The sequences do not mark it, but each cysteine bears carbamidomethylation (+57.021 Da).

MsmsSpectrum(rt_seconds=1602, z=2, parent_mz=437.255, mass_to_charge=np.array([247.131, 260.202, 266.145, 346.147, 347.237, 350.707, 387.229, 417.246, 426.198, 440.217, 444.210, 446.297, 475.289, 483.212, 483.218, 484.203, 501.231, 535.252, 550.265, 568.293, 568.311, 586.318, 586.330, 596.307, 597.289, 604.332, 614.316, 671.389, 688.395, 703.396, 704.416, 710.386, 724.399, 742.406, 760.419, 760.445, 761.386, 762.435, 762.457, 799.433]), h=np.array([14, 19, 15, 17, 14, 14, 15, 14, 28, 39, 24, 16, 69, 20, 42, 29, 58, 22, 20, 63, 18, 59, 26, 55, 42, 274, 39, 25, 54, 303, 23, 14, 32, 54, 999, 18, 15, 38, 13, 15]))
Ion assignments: y7 (760.42), y6 (703.40), y5 (604.33), y4 (475.29), y5-H2O (586.32), b6-H2O (596.31), y7-H2O (742.41), b6-NH3 (597.29), b6 (614.32), int. VENT (444.21), y2 (260.20)
Rank 1: LGVENTIK
ID confidence: confident, 99%
Formula: C38H68N10O13
Calculated monoisotopic mass: 872.4967 Da
Explained intensity: 73%
Bonds covered: 5 of 7
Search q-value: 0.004
From protein: NifU family protein (D1631_07335, A0A3M7TFJ0)
Location: 62-69
Species: Chryseobacterium nematophagum
Observed mass: 872.495 Da

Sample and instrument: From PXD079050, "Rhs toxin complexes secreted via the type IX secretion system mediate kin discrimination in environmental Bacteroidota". The sample material stems from Chryseobacterium nematophagum. Experimental condition: material: culture supernatant (secreted proteins); genotype: wild type; time: overnight culture; extract: TCA precipitation. Proteins were cut into peptides with trypsin. Which instrument? timsTOF HT.